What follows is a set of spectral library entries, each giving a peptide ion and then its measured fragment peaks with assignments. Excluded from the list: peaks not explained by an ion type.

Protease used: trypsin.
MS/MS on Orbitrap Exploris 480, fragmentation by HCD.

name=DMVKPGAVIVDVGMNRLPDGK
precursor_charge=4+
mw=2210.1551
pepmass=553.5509
129.103(938) (y1-H2O)
147.114(237) (y1)
187.109(280) (y2-NH3)
204.136(540) (y2)
215.104(245) (int VD)
219.082(380) (a2)
226.121(175) (int PGA)
247.077(162) (b2)
325.188(200) (int PGAV)
354.217(189) (int KPGA)
416.216(164) (y4)
494.259(397) (y9 2+)
543.792(512) (y10 2+)
601.307(999) (y11 2+)
650.843(826) (y12 2+)
699.361(449) (b7)
707.381(324) (y13 2+)
798.423(668) (b8)
869.473(277) (y17 2+)
987.507(397) (y9)
1201.607(223) (y11)
//
P(correct): 99%

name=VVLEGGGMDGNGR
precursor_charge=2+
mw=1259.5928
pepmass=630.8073
171.150(467) (a2)
175.120(100) (y1)
199.145(622) (b2)
403.206(219) (y4)
518.232(99) (y5)
763.325(158) (y8)
820.340(999) (y9)
949.387(524) (y10)
1062.472(466) (y11)
//
P(correct): 99%

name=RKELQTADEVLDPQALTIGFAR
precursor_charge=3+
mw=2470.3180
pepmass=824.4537
101.072(102) (imm Q)
120.082(63) (imm F)
226.120(148) (int PQ)
297.159(146) (int PQA)
410.242(85) (int PQAL)
450.249(178) (y4)
471.756(169) (b8 2+)
527.268(65) (b9-H2O 2+)
528.802(106) (y10-NH3 2+)
536.278(387) (b9 2+)
537.313(572) (y10 2+)
563.326(137) (y5)
585.811(309) (b10 2+)
642.347(67) (b11 2+)
655.394(120) (b5)
664.382(328) (y6)
699.870(461) (b12 2+)
777.470(288) (y7)
847.934(77) (b15 2+)
848.503(445) (y8)
942.512(109) (b8)
976.560(118) (y9)
1071.540(210) (b9)
1073.618(999) (y10)
1170.617(174) (b10)
1188.649(318) (y11)
1283.707(137) (b11)
1301.721(182) (y12)
1398.734(467) (b12)
//
P(correct): 99%